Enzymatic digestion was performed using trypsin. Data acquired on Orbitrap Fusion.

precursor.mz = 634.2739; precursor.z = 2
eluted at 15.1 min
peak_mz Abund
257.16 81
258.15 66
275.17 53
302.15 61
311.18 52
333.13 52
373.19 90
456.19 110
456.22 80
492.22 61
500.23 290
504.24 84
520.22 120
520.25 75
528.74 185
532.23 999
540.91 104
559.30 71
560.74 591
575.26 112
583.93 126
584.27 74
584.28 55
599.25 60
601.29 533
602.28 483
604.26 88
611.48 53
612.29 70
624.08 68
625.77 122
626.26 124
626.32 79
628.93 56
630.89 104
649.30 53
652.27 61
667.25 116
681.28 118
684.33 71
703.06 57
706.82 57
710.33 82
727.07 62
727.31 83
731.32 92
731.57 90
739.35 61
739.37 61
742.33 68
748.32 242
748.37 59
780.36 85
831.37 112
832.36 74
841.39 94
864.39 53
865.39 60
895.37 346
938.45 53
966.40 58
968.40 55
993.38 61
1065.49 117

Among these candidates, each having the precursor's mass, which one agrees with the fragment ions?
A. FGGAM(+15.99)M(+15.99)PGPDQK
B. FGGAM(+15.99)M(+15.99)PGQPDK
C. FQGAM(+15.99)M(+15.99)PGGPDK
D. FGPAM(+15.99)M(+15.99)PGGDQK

(D)
Matching b and y ions: 4 for A, 2 for B, 1 for C and 13 for D.

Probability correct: 99%
Fragment assignments: {"y(2)-H2O": 257.16, "y(2)-NH3": 258.15, "y(2)": 275.17, "b(3)": 302.15, "b(4)": 373.19, "b(5)-CH4SO": 456.22, "a(5)": 492.22, "y(10)-CH4SO^2": 500.23, "y(5)": 504.24, "b(5)": 520.22, "y(11)-CH4SO^2": 528.74, "y(10)^2": 532.23, "y(11)^2": 560.74, "y(6)-NH3": 584.27, "y(6)": 601.29, "precursor-CH4SO^2": 602.28, "precursor-NH3^2": 625.77, "b(6)": 667.25, "y(7)-CH4SO": 684.33, "y(7)": 748.32, "y(8)-CH4SO": 831.37, "y(8)": 895.37, "y(9)": 966.40, "b(10)": 993.38}